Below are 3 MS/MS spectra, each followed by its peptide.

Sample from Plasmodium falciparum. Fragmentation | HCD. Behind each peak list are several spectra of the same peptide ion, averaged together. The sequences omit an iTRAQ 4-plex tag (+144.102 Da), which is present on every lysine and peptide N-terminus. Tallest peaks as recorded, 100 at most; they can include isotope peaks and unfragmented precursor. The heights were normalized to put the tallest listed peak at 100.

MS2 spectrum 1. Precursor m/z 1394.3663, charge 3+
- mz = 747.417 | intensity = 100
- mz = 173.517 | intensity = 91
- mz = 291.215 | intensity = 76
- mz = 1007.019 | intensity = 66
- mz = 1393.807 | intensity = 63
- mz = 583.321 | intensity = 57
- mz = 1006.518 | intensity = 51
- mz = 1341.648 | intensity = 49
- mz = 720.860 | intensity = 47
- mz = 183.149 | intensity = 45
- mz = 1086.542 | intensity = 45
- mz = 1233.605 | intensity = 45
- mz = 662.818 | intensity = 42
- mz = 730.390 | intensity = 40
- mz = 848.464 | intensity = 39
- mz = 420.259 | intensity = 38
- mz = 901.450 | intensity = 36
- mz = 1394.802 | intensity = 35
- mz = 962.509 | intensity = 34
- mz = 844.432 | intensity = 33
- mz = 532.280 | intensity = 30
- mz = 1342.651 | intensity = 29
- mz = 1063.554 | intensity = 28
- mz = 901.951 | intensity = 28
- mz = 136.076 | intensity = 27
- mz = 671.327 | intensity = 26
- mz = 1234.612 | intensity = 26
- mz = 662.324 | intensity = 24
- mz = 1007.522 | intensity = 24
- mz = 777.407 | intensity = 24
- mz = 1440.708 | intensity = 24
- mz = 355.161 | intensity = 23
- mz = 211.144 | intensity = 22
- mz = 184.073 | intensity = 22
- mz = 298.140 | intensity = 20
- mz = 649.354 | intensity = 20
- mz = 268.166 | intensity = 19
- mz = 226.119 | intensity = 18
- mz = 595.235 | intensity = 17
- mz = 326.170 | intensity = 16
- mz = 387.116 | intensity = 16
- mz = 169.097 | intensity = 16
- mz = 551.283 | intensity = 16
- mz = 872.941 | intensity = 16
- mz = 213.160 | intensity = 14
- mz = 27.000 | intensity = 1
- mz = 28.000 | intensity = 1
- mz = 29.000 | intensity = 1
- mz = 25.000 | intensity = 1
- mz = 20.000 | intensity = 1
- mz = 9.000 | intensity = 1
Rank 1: FLENVTNTYDVIIVDSSDPIGPAETLFNQNFYEK
Confidence in the match: highly likely, 90%
Marked peaks: Y immonium = 136.076, PA internal = 169.097, PI-CO internal = 183.149, PI internal = 211.144, VI internal = 213.160, GPA internal = 226.119, PIG internal = 268.166, y1 = 291.215, PAE internal = 298.140, DPI internal = 326.170, GPAE internal = 355.161, y2 = 420.259, y3 = 583.321, y4 = 730.390, b5 = 747.417, y5 = 844.432, b6 = 848.464, y13++ = 872.941, y14++ = 901.450, y14++ isotope = 901.951, b7 = 962.509, y16++ = 1006.518, y16++ isotope = 1007.019, y16++ 2nd isotope = 1007.522, b8 = 1063.554, y7 = 1086.542, y8 = 1233.605, y8 isotope = 1234.612, b10 = 1341.648, b10 isotope = 1342.651, b11 = 1440.708

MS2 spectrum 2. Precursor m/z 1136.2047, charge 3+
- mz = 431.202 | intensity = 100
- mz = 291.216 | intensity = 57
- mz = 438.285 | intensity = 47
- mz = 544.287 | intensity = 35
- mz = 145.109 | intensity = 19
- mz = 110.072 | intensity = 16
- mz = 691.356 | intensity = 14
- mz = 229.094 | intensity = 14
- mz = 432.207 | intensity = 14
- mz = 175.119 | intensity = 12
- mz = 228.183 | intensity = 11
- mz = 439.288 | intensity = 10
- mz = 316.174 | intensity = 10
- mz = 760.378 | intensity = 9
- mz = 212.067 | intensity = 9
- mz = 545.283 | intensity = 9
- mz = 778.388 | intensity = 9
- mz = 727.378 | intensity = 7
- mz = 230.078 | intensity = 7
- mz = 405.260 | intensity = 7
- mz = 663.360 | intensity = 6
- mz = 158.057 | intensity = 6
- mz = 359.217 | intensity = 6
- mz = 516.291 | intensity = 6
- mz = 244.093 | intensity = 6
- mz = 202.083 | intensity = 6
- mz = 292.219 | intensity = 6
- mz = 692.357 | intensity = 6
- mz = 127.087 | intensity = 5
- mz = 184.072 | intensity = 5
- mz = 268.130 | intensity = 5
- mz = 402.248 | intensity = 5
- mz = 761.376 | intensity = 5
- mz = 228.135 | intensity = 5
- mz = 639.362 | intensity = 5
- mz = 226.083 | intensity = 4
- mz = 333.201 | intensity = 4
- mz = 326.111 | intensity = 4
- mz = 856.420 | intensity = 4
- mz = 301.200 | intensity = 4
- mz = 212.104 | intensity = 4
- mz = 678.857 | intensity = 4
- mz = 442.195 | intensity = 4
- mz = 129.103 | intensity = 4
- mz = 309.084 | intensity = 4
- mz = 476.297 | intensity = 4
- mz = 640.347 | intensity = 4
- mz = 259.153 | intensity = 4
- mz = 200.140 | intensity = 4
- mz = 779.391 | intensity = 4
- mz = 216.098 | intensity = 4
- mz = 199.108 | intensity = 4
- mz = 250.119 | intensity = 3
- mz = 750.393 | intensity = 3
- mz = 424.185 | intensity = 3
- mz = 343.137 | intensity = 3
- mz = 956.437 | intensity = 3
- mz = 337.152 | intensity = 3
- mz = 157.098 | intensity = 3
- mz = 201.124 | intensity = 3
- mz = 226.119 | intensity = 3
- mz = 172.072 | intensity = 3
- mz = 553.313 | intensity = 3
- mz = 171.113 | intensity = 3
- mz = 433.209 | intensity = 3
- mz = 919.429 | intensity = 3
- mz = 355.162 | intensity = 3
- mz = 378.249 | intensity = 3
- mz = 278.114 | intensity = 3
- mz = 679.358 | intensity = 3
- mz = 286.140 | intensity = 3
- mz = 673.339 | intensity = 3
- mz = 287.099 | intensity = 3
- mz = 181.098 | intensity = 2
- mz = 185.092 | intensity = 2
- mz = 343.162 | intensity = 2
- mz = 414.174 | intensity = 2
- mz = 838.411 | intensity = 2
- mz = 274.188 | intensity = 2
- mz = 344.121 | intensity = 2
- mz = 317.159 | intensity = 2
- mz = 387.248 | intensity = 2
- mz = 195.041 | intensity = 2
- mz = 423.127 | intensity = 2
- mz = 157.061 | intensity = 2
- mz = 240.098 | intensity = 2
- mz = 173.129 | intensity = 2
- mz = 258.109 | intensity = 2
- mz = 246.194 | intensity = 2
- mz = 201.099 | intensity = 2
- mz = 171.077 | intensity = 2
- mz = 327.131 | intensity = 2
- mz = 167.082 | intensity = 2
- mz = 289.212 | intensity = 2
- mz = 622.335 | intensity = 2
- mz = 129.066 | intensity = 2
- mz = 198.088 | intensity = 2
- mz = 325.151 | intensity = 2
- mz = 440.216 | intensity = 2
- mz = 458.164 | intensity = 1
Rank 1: GNDLFSPTSSSIENNNNDNNKESSDFK
Confidence in the match: highly likely, 90%
Marked peaks: intact tag = 145.109, SP-CO internal = 157.098, SP-H2O internal = 167.082, PT-CO internal = 171.113, SI-CO internal = 173.129, PT-H2O internal = 181.098, SP internal = 185.092, PT internal = 199.108, NN-CO internal = 201.099, SI internal = 201.124, ND-CO internal = 202.083, EN-CO internal = 216.098, EN-H2O internal = 226.083, NN internal = 229.094, ND internal = 230.078, EN internal = 244.093, SPT-H2O internal = 268.130, y1-NH3 = 274.188, SPT internal = 286.140, y1 = 291.216, y1 isotope = 292.219, b2 = 316.174, NNN internal = 343.137, NDL internal = 343.162, NND internal = 344.121, NK internal = 387.248, KE internal = 402.248, b3-NH3 = 414.174, b3 = 431.202, b3 isotope = 432.207, FSPT internal = 433.209, y2 = 438.285, y2 isotope = 439.288, NNND internal = 458.164, a4 = 516.291, b4 = 544.287, b4 isotope = 545.283, y3 = 553.313, y4-H2O = 622.335, y4 = 640.347, a5 = 663.360, b5-H2O = 673.339, y9++ = 678.857, y9++ isotope = 679.358, b5 = 691.356, b5 isotope = 692.357, y5 = 727.378, a6 = 750.393, b6-H2O = 760.378, b6-H2O isotope = 761.376, b6 = 778.388, b6 isotope = 779.391, y6-H2O = 838.411, y6 = 856.420

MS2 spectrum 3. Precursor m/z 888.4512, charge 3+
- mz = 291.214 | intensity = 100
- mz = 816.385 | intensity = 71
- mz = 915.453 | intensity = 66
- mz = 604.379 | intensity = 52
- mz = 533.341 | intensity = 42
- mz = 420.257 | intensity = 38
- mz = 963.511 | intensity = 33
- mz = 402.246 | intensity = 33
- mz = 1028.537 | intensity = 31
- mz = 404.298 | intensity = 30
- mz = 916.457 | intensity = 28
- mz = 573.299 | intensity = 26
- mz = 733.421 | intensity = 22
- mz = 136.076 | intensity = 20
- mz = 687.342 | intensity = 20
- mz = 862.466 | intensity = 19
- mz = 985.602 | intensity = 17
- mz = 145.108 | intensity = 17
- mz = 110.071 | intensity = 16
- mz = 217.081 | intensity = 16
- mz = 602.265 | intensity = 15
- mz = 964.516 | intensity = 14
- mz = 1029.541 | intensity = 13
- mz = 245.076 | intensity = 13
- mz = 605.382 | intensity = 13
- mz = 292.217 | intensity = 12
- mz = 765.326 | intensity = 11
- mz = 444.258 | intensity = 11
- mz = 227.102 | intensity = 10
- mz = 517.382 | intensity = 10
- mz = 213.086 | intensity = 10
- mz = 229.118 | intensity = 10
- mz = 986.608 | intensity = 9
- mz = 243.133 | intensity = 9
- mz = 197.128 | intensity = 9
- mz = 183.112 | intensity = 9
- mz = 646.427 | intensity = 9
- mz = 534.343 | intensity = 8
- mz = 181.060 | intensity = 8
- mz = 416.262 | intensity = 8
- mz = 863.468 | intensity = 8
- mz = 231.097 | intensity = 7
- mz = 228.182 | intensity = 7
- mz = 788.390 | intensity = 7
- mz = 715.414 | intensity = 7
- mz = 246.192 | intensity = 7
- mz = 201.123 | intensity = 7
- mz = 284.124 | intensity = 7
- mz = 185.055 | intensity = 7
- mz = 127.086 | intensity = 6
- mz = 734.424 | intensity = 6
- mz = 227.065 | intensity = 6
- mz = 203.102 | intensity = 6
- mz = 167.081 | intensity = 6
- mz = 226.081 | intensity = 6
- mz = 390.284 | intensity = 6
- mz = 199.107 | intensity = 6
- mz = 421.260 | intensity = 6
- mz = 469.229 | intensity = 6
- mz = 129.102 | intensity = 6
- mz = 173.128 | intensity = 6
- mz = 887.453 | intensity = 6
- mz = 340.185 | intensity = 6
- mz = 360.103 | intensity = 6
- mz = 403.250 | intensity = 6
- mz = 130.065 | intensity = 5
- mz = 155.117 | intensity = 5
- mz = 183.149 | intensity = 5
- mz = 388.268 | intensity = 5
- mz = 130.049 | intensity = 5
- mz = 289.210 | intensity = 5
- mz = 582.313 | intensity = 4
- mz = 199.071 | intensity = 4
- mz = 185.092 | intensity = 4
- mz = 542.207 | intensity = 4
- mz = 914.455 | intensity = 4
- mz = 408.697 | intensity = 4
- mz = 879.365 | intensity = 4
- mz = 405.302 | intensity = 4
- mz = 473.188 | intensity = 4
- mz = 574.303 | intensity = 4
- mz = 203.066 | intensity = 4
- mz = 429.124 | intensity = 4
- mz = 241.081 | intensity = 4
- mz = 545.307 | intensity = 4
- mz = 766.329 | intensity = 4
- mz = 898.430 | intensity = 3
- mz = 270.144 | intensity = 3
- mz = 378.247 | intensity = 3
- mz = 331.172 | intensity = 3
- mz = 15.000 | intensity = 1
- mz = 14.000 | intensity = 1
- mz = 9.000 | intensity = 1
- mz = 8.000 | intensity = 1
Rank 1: EGLENEVILDEDSITEEALEK
Confidence in the match: almost certain, 99%
Marked peaks: intact tag = 145.108, SI-CO internal = 173.128, SI-H2O internal = 183.112, DS-H2O internal = 185.055, SI internal = 201.123, DS internal = 203.066, TE-CO internal = 203.102, TE-H2O internal = 213.086, DE-CO internal = 217.081, DE-H2O internal = 227.065, EV internal = 229.118, TE internal = 231.097, LE internal = 243.133, DE internal = 245.076, y1 = 291.214, y1 isotope = 292.217, b2 = 331.172, DED internal = 360.103, y2-H2O = 402.246, y2-H2O isotope = 403.250, a3 = 416.262, y2 = 420.257, y2 isotope = 421.260, b3 = 444.258, LDED internal = 473.188, y3 = 533.341, y3 isotope = 534.343, a4 = 545.307, b4 = 573.299, b4 isotope = 574.303, y9++ = 582.313, y4 = 604.379, y4 isotope = 605.382, b5 = 687.342, y5-H2O = 715.414, y5 = 733.421, y5 isotope = 734.424, a6 = 788.390, b6 = 816.385, y6 = 862.466, y6 isotope = 863.468, a7 = 887.453, b7-NH3 = 898.430, b7 = 915.453, b7 isotope = 916.457, y7 = 963.511, y7 isotope = 964.516, b8 = 1028.537, b8 isotope = 1029.541